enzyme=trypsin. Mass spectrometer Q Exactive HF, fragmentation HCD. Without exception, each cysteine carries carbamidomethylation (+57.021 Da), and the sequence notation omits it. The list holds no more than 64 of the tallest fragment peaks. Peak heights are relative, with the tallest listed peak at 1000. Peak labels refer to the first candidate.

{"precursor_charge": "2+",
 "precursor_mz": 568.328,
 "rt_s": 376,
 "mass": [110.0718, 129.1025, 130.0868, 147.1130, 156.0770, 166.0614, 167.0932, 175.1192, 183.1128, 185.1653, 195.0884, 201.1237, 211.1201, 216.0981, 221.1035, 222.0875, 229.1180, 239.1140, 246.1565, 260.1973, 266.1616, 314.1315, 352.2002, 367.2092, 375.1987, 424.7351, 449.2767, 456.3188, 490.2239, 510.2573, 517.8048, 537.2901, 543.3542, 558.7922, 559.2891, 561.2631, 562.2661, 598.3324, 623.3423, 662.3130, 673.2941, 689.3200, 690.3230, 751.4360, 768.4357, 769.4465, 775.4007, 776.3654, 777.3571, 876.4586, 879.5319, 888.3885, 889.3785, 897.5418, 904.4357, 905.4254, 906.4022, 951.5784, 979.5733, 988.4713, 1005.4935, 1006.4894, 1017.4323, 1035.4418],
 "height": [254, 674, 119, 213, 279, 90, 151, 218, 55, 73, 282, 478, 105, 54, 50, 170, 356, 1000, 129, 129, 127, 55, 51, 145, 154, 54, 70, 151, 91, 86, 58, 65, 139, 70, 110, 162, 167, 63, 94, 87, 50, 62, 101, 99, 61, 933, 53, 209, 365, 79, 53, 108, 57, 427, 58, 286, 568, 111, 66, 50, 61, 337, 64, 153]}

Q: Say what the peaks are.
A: 147.1130 is y1 | 260.1973 is y2 | 456.3188 is y4 | 543.3542 is y5 | 769.4465 is y7 | 897.5418 is y8 | 449.2767 is y8^2 | 517.8048 is y9^2 | 239.1140 is b2 | 367.2092 is b3 | 876.4586 is b8 | 129.1025 is y1-18 | 130.0868 is y1-17 | 751.4360 is y7-18 | 879.5319 is y8-18 | 221.1035 is b2-18 | 211.1201 is a2 | 510.2573 is int. PESPV | 623.3423 is int. PESPVL | 110.0718 is imm H

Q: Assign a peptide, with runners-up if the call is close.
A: THKPESPVLK
Est. probability: 99%

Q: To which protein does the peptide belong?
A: Chitin biosynthesis protein CHS5 (CHS5, Q12114), residues 76 to 85.

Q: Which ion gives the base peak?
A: The peak at m/z 239.1140 is assigned to b2, which represents the first 2 residues (TH), charge 1+.